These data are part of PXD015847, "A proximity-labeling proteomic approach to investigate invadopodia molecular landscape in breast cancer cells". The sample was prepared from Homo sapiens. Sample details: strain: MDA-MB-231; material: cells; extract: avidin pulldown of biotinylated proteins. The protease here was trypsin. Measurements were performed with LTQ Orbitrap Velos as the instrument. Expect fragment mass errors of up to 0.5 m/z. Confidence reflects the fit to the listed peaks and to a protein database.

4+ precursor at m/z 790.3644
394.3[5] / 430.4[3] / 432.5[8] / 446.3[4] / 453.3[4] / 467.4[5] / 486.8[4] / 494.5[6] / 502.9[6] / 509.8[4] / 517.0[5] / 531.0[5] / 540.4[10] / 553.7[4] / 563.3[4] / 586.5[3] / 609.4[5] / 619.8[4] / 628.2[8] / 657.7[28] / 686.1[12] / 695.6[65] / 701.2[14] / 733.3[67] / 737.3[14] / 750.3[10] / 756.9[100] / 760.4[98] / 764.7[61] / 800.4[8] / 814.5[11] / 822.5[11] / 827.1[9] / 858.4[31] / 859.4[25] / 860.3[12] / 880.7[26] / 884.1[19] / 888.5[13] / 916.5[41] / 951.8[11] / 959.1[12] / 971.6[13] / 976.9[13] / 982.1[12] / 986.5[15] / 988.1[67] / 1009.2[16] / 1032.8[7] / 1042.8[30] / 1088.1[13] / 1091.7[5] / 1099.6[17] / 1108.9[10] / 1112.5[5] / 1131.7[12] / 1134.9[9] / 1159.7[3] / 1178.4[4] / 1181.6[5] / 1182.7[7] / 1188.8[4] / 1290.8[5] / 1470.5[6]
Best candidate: GHEGPVWQVAWAH(cam)PMYGNILASC(cam)SYDR - outside chance, 15%; or (cam)-GHEGPVWQVAWAHPMYGNILASC(cam)SYDR - outside chance, 15%
The doubt is over which residue is modified.
Precursor neutral mass: 3157.428 Da
Assigned peaks for the first candidate:
| m/z | ion |
|---|---|
| 453.3 | y3 |
| 540.4 | y4 |
| 394.3 | y6²⁺ |
| 858.4 | y7 |
| 971.6 | y8 |
| 628.2 | y11²⁺ |
| 1134.9 | y19²⁺ |
| 446.3 | b8²⁺ |
| 1181.6 | y10-NH3 |
| 756.9 | b13²⁺ or y19³⁺ |